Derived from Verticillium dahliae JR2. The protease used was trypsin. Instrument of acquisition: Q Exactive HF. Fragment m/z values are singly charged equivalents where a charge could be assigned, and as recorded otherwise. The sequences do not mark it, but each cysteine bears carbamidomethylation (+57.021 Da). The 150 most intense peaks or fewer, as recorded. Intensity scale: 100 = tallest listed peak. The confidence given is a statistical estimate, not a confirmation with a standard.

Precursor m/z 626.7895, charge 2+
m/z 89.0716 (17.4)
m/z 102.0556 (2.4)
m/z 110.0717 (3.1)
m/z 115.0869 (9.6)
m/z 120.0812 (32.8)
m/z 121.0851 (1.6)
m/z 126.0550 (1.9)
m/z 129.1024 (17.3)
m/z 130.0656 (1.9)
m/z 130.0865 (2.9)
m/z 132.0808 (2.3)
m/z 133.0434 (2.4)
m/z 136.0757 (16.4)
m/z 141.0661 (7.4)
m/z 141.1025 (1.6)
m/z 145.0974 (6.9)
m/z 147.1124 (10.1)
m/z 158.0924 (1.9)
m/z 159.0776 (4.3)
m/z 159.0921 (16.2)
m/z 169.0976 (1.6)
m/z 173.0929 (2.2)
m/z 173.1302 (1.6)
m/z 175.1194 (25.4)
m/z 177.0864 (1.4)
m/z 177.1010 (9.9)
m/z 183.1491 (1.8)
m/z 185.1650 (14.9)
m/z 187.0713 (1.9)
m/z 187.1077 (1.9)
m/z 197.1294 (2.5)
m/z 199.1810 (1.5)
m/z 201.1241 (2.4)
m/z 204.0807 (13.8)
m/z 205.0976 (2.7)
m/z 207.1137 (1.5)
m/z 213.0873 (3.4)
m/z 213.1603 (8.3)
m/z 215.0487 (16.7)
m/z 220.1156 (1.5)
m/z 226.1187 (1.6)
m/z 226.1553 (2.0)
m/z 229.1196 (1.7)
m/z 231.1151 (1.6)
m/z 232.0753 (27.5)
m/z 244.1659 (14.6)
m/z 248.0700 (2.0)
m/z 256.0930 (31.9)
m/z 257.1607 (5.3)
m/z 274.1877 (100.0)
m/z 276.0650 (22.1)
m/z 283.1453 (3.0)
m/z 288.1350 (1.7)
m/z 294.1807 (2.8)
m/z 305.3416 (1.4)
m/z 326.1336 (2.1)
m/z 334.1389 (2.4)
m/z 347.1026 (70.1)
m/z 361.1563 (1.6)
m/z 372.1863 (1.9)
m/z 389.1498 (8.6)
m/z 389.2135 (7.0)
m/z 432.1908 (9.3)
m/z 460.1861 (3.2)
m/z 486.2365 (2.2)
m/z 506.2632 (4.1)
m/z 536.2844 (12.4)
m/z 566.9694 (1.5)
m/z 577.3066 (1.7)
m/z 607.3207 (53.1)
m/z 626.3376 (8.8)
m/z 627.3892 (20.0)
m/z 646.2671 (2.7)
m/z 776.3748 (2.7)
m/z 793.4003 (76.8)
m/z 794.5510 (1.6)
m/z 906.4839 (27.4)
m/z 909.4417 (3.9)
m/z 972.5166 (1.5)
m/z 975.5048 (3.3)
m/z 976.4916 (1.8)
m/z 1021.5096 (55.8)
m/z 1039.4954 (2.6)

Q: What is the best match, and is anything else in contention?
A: ACDLWAFDVR
Probability correct: 99%
Not ruled out: -

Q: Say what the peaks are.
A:
mz,ion
274.1877,y2
793.4003,y6
347.1026,b3
1021.5096,y8
607.3207,y5
120.0812,immonium F
232.0753,b2
906.4839,y7
175.1194,y1
276.0650,internal-CD
159.0921,immonium W
204.0807,a2
536.2844,y4
432.1908,a4
389.1498,internal-CDL
389.2135,y3
257.1607,y2-NH3
460.1861,b4
646.2671,b5
776.3748,y6-NH3
133.0434,immonium C(cam)
201.1241,internal-DL-CO
334.1389,internal-AFD
486.2365,internal-DLWA
248.0700,internal-CD-CO
372.1863,y3-NH3
158.0924,y1-NH3
229.1196,internal-DL
121.0851,immonium F+i